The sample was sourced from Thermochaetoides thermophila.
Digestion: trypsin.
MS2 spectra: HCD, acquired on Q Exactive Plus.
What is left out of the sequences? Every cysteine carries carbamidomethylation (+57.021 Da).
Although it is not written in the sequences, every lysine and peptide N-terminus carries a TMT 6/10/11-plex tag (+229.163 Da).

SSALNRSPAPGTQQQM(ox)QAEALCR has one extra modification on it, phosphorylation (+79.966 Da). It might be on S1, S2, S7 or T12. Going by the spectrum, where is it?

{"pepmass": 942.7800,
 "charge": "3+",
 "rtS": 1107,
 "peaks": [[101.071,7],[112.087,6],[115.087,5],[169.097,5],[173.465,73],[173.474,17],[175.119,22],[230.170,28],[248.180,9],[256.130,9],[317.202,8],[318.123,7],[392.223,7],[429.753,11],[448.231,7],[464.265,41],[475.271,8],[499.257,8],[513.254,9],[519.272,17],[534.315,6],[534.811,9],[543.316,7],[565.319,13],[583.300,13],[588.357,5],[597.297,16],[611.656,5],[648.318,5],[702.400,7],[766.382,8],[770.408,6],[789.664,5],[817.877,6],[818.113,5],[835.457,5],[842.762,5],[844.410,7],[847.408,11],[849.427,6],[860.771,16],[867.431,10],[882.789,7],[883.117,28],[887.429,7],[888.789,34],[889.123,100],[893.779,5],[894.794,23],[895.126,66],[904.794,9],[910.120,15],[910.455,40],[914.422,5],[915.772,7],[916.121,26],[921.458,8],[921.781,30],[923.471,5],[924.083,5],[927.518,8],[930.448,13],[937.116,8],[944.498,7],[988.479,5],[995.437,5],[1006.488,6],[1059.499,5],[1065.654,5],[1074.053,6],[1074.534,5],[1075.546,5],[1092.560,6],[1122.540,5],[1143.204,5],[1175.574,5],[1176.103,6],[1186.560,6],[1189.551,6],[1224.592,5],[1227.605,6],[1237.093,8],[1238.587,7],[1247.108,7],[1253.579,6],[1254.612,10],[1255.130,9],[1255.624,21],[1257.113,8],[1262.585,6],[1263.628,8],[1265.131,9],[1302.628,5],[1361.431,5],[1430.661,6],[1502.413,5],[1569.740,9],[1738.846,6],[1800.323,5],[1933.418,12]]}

The signal assigned to b6(2+) at 429.753, b3 at 475.271 and b5 at 702.400 is compatible with S7 and not with S2. Agreement with b7(2+) at 513.254, b9(2+) at 597.297 and b8 at 1122.540 is found for S7 but not for T12. Fits S7, not S1: b1 at 317.202, b6(2+) at 429.753 and b3 at 475.271. SSALNRS(ph)PAPGTQQQM(ox)QAEALCR, with S7 as the site.

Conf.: near certain, 98%
Peak assignments: [(464.265, "b7-H3PO4(2+)"), (910.455, "prec-H3PO4(3+) isotope"), (230.170, "whole tag"), (175.119, "y1"), (519.272, "y4"), (597.297, "b9(2+)"), (910.120, "prec-H3PO4(3+)"), (930.448, "y8-CH4SO"), (847.408, "y7"), (429.753, "b6(2+)"), (513.254, "b7(2+)"), (1569.740, "y14-CH4SO"), (317.202, "b1"), (475.271, "b3"), (937.116, "prec-NH3(3+)"), (927.518, "b7-H3PO4"), (844.410, "b14-NH3(2+)"), (101.071, "imm(Q)"), (702.400, "b5"), (448.231, "y3"), (318.123, "y2-NH3"), (1186.560, "y10-CH4SO"), (112.087, "imm(R-NH3)"), (1122.540, "b8"), (588.357, "b4"), (648.318, "y5"), (1175.574, "b9-H2O")]